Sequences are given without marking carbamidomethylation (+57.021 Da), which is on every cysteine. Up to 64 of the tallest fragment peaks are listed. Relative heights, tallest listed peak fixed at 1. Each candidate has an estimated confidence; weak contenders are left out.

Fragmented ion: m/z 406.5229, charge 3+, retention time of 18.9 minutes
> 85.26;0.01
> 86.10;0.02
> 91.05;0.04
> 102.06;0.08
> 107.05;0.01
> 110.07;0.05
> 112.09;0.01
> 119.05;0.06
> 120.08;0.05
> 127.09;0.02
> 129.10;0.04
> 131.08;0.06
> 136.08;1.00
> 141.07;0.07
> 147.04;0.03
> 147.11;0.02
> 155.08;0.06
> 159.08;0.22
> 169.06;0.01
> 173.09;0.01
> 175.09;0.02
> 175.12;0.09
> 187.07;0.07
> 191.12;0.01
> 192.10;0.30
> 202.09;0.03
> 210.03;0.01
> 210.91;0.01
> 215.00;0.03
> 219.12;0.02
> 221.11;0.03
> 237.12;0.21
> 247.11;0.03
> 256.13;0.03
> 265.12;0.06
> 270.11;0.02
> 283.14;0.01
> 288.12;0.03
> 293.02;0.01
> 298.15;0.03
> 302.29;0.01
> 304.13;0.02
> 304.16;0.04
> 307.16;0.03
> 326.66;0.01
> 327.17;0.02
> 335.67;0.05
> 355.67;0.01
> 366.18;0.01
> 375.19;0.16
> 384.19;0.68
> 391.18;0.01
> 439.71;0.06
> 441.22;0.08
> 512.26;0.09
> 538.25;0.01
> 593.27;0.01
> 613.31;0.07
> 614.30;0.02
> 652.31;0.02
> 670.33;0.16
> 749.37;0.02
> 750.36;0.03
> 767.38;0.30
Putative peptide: YTGEPGTAHER [0.99]
Chemical formula: C51H76N16O19
Theoretical neutral mass: 1216.5473 Da
Bonds covered: 8 of 10
Protein: nucleoside-diphosphate kinase (Esi_0101_0041, D7FGR6)
Organism: Ectocarpus siliculosus
Measured neutral mass: 1216.547 Da
Labelled peaks:
102.06: E immonium
110.07: H immonium
112.09: R-NH3 immonium
127.09: int. PG-CO
131.08: int. TG-CO
136.08: Y immonium
141.07: int. TG-H2O
155.08: int. PG
159.08: int. TG
169.06: int. GE-H2O
173.09: int. TA
175.12: y1
187.07: int. GE
221.11: y3++
237.12: a2
247.11: b2-H2O
256.13: int. PGT
265.12: b2
270.11: int. TGE-H2O
288.12: int. TGE
298.15: y5-H2O++
304.13: b3-H2O
304.16: y2
307.16: y5++
326.66: y6-H2O++
327.17: int. PGTA
335.67: y6++
375.19: y7-H2O++
384.19: y7++
439.71: y8-H2O++
441.22: y3
512.26: y4
593.27: int. PGTAHE
613.31: y5
652.31: y6-H2O
670.33: y6
749.37: y7-H2O
750.36: y7-NH3
767.38: y7

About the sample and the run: Organism: Ectocarpus siliculosus. Conditions of this sample: strain: Ec32; material: histones from isolated nuclei; extract: acid-extracted histones, SDS-PAGE gel band, protease digest. The proteins were cleaved with trypsin. The instrument in this experiment was Q Exactive HF-X; ions were fragmented by HCD.